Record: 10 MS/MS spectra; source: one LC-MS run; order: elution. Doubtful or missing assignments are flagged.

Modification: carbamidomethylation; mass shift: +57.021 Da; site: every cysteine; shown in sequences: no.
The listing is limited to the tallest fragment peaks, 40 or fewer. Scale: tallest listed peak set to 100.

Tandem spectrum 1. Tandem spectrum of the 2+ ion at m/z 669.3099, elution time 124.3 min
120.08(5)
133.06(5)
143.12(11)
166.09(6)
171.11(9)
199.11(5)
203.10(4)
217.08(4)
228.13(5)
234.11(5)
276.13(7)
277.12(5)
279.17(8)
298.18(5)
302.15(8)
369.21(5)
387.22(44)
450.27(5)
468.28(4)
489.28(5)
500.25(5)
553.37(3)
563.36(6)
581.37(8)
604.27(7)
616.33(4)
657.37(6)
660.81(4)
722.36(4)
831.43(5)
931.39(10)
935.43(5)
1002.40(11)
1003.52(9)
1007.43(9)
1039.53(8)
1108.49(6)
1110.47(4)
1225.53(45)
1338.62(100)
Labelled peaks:
166.09 → y1 +F
171.11 → b2 +AV
228.13 → b3 +G
931.39 → b10
276.13 → y2-H2O
277.12 → y2-NH3
143.12 → a2
660.81 → precursor-NH3++
120.08 → immonium F
Likeliest peptide: AVGVDTGGCNIQF
Reliability: fair, 75%

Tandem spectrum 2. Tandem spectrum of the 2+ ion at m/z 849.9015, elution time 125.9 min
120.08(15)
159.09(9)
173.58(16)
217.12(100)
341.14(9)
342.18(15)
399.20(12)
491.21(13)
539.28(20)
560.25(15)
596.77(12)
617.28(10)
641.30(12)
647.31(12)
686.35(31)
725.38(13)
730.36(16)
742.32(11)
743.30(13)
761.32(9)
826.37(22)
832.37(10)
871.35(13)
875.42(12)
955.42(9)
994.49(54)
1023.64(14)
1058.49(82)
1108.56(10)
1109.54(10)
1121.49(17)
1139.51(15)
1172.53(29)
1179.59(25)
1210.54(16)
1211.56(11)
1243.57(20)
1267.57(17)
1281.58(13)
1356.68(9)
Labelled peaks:
539.28 → b6
955.42 → b9 +WDD
1139.51 → b11 +PS
1210.54 → b12 +A
1281.58 → b13 +A
1121.49 → b11-H2O
159.09 → immonium W
Likeliest peptide: AAAPDLWDDPSAAQAVT
Reliability: fair, 80%

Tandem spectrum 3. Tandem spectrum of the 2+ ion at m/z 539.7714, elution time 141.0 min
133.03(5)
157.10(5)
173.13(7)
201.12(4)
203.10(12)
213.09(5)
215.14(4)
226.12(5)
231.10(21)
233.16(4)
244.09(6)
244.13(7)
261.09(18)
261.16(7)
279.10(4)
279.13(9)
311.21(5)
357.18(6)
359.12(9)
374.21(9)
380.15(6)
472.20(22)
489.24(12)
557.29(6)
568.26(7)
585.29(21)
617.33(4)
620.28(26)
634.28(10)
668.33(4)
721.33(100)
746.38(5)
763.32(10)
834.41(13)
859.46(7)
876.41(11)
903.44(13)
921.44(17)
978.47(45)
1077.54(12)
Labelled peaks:
374.21 → y3 +QAR
489.24 → y4 +D
620.28 → y5 +M
721.33 → y6 +T
834.41 → y7 +I
921.44 → y8 +S
978.47 → y9 +G
157.10 → b2 +VG
244.13 → b3 +S
226.12 → b3-H2O
173.13 → internal SI-CO
201.12 → internal SI
215.14 → internal IT
244.09 → internal DQ
Likeliest peptide: VGSITMDQAR picked at isotope +1
Reliability: firm, 99%

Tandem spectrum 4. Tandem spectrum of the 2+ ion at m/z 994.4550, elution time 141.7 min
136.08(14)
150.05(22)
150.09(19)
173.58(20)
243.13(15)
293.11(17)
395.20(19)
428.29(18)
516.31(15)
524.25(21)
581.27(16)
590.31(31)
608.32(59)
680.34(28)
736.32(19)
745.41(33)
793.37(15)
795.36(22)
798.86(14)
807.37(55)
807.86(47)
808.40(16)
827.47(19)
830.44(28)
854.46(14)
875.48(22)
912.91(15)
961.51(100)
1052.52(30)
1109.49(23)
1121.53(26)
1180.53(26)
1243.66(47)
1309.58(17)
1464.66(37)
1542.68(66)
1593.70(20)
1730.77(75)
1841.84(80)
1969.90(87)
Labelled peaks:
1109.49 → y11
1180.53 → y12 +A
1464.66 → y15 +GVQ
1593.70 → y16 +E
1730.77 → y17 +H
395.20 → b4
524.25 → b5 +E
581.27 → b6 +G
680.34 → b7 +V
808.40 → b8 +Q
736.32 → b15++
1542.68 → b16 +A
807.37 → b17++ +A
1841.84 → b19 +ID
798.86 → b17-NH3++
912.91 → b19-NH3++
Likeliest peptide: TGVHEGVQAAQDAANAAIDQ + a sodium ion in place of a proton (+21.982 Da) (site open)
Reliability: good, 90%

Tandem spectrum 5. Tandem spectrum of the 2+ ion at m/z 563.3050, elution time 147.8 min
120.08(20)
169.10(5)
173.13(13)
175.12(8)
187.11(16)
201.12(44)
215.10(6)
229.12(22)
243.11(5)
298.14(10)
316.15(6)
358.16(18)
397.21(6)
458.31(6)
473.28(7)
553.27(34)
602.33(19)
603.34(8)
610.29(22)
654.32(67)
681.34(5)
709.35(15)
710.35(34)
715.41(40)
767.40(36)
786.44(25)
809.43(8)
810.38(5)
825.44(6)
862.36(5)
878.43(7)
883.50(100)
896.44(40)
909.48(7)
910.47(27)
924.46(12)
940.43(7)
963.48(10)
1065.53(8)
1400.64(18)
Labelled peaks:
175.12 → y1 +R
473.28 → y4 +QLG
602.33 → y5 +E
715.41 → y6 +L
786.44 → y7 +A
883.50 → y8 +P
243.11 → b3 +AGN
Likeliest peptide: AGNPALEQLGR
Reliability: firm, 99%

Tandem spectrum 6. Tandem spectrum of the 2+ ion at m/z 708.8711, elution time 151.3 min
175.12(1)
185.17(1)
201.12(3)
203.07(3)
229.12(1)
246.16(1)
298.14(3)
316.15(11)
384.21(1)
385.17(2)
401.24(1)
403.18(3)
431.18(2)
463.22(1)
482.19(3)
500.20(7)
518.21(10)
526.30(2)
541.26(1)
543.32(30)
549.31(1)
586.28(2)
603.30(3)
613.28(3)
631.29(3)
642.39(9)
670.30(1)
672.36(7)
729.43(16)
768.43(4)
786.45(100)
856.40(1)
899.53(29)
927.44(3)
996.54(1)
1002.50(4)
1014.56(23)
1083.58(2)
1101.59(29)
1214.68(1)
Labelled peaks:
175.12 → y1 +R
246.16 → y2 +A
543.32 → y5 +PSI
642.39 → y6 +V
729.43 → y7 +S
786.45 → y8 +G
899.53 → y9 +I
1014.56 → y10 +D
1101.59 → y11 +S
1214.68 → y12 +L
203.07 → b2 +SD
316.15 → b3 +L
403.18 → b4 +S
518.21 → b5 +D
631.29 → b6 +I
526.30 → y5-NH3
768.43 → y8-H2O
996.54 → y10-H2O
1083.58 → y11-H2O
298.14 → b3-H2O
385.17 → b4-H2O
500.20 → b5-H2O
613.28 → b6-H2O
670.30 → b7-H2O
856.40 → b9-H2O
603.30 → a6
201.12 → internal LS
229.12 → internal DL
431.18 → internal DLSD
Likeliest peptide: SDLSDIGSVPSIAR
Reliability: firm, 99%

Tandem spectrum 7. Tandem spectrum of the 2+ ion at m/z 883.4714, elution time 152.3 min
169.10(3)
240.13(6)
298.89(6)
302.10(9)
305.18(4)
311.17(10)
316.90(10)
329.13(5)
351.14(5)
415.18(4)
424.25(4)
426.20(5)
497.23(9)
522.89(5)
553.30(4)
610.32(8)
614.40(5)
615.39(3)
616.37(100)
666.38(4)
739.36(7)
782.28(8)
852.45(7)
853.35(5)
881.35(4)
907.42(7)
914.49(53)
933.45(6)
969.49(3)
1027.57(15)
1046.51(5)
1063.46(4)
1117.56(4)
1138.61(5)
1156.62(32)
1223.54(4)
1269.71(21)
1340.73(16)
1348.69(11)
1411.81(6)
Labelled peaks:
305.18 → y3 +TGK
914.49 → y9
1027.57 → y10 +L
1156.62 → y11 +E
1269.71 → y12 +I
1340.73 → y13 +A
426.20 → b5
497.23 → b6 +A
610.32 → b7 +I
739.36 → b8 +E
852.45 → b9 +L
1138.61 → y11-H2O
1046.51 → b11-H2O
169.10 → internal PA
240.13 → internal PAA
311.17 → internal PAAA
424.25 → internal PAAAI
553.30 → internal PAAAIE
Likeliest peptide: GEPAAAIELPDGQIVTGK
Reliability: good, 90%

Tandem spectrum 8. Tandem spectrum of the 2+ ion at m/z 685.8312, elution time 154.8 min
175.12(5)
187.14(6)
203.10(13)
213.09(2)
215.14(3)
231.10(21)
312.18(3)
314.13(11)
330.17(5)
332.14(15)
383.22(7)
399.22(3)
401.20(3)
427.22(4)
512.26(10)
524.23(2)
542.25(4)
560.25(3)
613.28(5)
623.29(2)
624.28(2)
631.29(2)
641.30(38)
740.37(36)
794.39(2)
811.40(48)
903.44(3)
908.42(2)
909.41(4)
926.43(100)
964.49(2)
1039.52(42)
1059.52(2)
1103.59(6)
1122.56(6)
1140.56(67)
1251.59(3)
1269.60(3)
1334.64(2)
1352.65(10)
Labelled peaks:
175.12 → y1 +R
312.18 → y2 +H
383.22 → y3 +A
512.26 → y4 +E
641.30 → y5 +E
740.37 → y6 +V
811.40 → y7 +A
926.43 → y8 +D
1039.52 → y9 +L
1140.56 → y10 +T
1269.60 → y11 +E
231.10 → b2 +TE
332.14 → b3 +T
560.25 → b5 +LD
631.29 → b6 +A
623.29 → y5-H2O
908.42 → y8-H2O
909.41 → y8-NH3
1122.56 → y10-H2O
1251.59 → y11-H2O
213.09 → b2-H2O
314.13 → b3-H2O
427.22 → b4-H2O
542.25 → b5-H2O
613.28 → b6-H2O
203.10 → a2
187.14 → internal TL-CO
215.14 → internal TL
330.17 → internal TLD
399.22 → internal LDAV
401.20 → internal TLDA
Likeliest peptide: TETLDAVEEAHR
Reliability: firm, 99%

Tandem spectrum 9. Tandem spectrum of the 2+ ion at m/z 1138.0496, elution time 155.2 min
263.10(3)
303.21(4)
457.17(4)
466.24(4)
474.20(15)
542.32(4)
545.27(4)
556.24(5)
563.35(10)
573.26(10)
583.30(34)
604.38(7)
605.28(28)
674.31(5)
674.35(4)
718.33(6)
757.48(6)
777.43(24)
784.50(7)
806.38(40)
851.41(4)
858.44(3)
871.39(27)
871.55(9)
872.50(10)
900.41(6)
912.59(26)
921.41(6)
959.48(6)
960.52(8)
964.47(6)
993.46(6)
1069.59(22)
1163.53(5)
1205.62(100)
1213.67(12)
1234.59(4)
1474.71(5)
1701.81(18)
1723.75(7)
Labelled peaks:
466.24 → y4
806.38 → y8
921.41 → y9 +D
1163.53 → y11 +EI
1234.59 → y12 +A
1701.81 → y17
851.41 → y17++
474.20 → b4
573.26 → b5 +V
457.17 → b4-NH3
556.24 → b5-NH3
545.27 → a5
Likeliest peptide: NPDFVPAGEIAEIDPGADGAYR picked at isotope +1
Reliability: good, 90%

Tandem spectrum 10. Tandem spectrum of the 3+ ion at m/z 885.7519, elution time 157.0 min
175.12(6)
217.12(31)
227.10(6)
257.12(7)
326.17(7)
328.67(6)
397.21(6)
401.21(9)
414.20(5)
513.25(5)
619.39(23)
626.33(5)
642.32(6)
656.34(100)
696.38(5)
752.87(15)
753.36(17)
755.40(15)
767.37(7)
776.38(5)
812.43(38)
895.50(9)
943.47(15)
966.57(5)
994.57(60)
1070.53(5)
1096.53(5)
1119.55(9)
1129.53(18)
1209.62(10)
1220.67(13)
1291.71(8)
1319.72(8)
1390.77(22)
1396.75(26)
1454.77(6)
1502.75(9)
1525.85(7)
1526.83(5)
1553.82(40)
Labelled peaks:
175.12 → y1 +R
401.21 → y3 +PE
656.34 → y6 +PSA
328.67 → y6++
755.40 → y7 +V
812.43 → y8 +G
943.47 → y9 +M
1129.53 → y11 +GE
257.12 → b3 +GAQ
767.37 → b8
1096.53 → b11 +TDL
1209.62 → b12 +I
414.20 → internal AQVD
Likeliest peptide: GAQVDPQATDLIGEMGEMGVPSAPER
Reliability: good, 90%

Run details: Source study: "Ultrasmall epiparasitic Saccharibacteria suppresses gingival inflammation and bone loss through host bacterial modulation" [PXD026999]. Organism: Schaalia odontolytica. Conditions of this sample: material: cell wall; medium: brain heart infusion (BHI) broth; time: 24 h growth; extract: mutanolysin-released cell wall proteins. Peptides were produced with trypsin as the protease. Instrument: Orbitrap Fusion.